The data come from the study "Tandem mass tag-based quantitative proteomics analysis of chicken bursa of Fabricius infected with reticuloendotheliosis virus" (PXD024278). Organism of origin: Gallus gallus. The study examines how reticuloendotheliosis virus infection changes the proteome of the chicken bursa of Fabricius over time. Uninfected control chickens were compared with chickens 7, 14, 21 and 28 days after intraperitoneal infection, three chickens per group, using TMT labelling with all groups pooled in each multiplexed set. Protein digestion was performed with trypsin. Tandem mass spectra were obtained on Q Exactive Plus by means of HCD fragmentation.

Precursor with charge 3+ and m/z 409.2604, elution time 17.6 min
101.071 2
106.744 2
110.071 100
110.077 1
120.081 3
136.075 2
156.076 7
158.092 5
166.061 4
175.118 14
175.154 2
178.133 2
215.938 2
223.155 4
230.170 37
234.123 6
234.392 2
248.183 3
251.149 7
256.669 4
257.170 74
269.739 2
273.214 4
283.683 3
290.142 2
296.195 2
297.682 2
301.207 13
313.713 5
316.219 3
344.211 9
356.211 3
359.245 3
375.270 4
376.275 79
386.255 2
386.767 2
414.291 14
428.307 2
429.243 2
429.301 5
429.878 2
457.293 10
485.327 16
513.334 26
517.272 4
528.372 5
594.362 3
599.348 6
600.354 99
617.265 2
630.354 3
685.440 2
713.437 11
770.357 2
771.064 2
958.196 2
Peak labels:
- 376.275: y1
- 513.334: y2
- 257.170: y2(2+)
- 313.713: y3(2+)
- 600.354: b4
- 713.437: b5
- 359.245: y1-17
- 485.327: a3
- 685.440: a5
- 223.155: internal IH-28
- 251.149: internal IH
- 110.071: immonium H
- 230.170: whole tag
Top candidate: (tmt)-VSPSIHK(tmt) (65%)